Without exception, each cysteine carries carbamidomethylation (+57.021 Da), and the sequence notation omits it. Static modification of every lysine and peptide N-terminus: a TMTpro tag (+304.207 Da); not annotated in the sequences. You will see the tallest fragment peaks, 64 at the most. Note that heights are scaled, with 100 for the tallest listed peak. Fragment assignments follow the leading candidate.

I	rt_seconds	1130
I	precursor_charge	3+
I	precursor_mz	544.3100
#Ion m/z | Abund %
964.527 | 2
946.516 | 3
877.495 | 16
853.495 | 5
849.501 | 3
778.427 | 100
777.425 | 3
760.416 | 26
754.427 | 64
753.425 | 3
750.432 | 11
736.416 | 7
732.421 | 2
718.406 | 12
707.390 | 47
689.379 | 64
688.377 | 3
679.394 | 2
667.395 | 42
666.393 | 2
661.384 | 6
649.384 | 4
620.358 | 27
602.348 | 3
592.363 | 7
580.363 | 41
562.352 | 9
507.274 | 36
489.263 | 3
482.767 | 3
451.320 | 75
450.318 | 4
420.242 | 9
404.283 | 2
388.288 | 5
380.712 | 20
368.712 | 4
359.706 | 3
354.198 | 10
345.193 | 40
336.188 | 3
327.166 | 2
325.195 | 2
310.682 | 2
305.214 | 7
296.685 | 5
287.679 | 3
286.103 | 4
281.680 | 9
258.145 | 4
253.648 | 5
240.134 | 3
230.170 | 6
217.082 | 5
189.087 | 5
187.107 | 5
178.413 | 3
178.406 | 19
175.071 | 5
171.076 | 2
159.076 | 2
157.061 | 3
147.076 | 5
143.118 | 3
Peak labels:
m/z 451.320: y1
m/z 580.363: y2
m/z 667.395: y3
m/z 754.427: y4
m/z 853.495: y5
m/z 420.242: b1
m/z 507.274: b2
m/z 620.358: b3
m/z 707.390: b4
m/z 778.427: b5
m/z 877.495: b6
m/z 964.527: b7
m/z 562.352: y2-H2O
m/z 281.680: y2-H2O²⁺
m/z 649.384: y3-H2O
m/z 325.195: y3-H2O²⁺
m/z 736.416: y4-H2O
m/z 368.712: y4-H2O²⁺
m/z 489.263: b2-H2O
m/z 602.348: b3-H2O
m/z 689.379: b4-H2O
m/z 760.416: b5-H2O
m/z 946.516: b7-H2O
m/z 592.363: a3
m/z 679.394: a4
m/z 750.432: a5
m/z 849.501: a6
m/z 147.076: internal SS-CO
m/z 157.061: internal SS-H2O
m/z 159.076: internal SA
m/z 175.071: internal SS
m/z 187.107: internal VS
m/z 189.087: internal SE-CO
m/z 217.082: internal SE
m/z 240.134: internal SAV-H2O
m/z 258.145: internal SAV
m/z 305.214: whole tag
Interpretation: DSISAVSSEK - near certain
Mods: only the fixed ones
Calculated monoisotopic mass: 1629.9071 Da
Error: +0.7 ppm
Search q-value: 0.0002
Neutral mass: 1629.908 Da
Residues whose order the peaks leave open: none

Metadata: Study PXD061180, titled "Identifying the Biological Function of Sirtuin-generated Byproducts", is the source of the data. The sample is from Homo sapiens. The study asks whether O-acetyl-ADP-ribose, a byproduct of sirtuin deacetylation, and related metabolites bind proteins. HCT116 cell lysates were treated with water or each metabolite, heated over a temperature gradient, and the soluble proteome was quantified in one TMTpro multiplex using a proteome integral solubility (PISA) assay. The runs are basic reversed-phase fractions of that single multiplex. Recorded for this sample: strain: HCT116; material: cell lysate; extract: soluble fraction after 48-58 °C heat gradient; multiplexed treatments: water control, O-acetyl-ADP-ribose, ADP-ribose, nicotinamide, NAD, AMP (1 mM each). The proteins were cleaved with trypsin. The peptide ions were fragmented by HCD; the mass spectrometer was Orbitrap Fusion Lumos.